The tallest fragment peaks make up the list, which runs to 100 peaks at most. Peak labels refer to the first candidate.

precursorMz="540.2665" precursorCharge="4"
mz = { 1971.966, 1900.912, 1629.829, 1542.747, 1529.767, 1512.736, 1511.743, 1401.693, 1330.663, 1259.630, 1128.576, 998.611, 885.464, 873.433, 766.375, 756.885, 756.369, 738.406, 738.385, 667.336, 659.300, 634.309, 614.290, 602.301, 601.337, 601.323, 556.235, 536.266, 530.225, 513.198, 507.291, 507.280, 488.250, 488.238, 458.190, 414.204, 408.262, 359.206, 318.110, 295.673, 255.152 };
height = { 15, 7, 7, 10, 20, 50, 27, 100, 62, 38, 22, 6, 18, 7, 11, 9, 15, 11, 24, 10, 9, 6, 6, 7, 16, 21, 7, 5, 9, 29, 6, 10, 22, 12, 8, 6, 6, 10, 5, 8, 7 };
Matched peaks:
359.206: y3 +SPR
488.250: y4 +E
601.337: y5 +I
738.385: y6 +H
885.464: y7 +F
507.280: y8²⁺ +K
1128.576: y9 +D
1259.630: y10 +M
1330.663: y11 +A
1401.693: y12 +A
1529.767: y13 +Q
1971.966: y17
530.225: b4
1511.743: y13-H2O
1512.736: y13-NH3
756.369: y13-H2O²⁺
318.110: int. AMD
458.190: int. DDVQ
Matches:
#1 WLDDVQAAMDKFHIESPR	0.99
Modified residues: none
Chemical formula: C96H144N26O29S
Precursor mass error: +2.6 ppm
Share of listed intensity explained: 69%
Bonds covered: 13 of 17
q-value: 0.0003
Observed mass: 2157.037 Da
Stretches of unproven order: L2-D4, S16-R18

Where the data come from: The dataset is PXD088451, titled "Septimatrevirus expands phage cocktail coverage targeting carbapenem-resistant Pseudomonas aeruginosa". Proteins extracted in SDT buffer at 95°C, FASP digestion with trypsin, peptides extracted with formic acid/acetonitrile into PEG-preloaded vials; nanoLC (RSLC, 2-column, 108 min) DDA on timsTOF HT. Enzyme: trypsin. Instrument for these spectra: timsTOF HT.